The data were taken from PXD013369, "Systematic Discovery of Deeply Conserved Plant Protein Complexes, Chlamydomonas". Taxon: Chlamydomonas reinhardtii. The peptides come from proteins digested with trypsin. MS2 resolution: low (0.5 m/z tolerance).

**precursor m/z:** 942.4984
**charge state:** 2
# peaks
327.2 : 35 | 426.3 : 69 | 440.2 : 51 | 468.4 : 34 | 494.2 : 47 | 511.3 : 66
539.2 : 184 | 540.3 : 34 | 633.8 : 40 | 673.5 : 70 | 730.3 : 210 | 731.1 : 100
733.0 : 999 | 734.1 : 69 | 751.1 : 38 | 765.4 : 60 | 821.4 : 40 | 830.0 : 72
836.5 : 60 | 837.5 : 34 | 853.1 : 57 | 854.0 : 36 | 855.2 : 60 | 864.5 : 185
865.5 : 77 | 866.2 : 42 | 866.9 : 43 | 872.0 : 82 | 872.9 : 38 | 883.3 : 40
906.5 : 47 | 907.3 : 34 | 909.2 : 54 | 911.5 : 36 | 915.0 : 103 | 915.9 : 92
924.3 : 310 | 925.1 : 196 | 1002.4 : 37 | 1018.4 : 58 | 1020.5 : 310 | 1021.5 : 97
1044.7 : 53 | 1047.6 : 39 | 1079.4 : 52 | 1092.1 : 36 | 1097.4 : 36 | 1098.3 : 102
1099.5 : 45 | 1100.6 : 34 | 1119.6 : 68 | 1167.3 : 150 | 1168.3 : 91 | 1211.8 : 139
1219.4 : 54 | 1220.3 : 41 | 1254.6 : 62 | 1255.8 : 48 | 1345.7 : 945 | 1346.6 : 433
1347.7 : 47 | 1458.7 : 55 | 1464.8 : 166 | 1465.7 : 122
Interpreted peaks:
1345.7  y13
1346.6  y13 isotope
1020.5  y10
730.3  y14(2+)
864.5  b9
539.2  b6
1021.5  y10 isotope
865.5  b9 isotope
673.5  y13(2+)
426.3  b5
1119.6  y11
1458.7  y14
906.5  y9-NH3
1002.4  y10-H2O
327.2  a4
907.3  y9-NH3 isotope
540.3  b6 isotope
Top hit: LAAVALPEVPAM(ox)DAGSLSR (about even, 60%)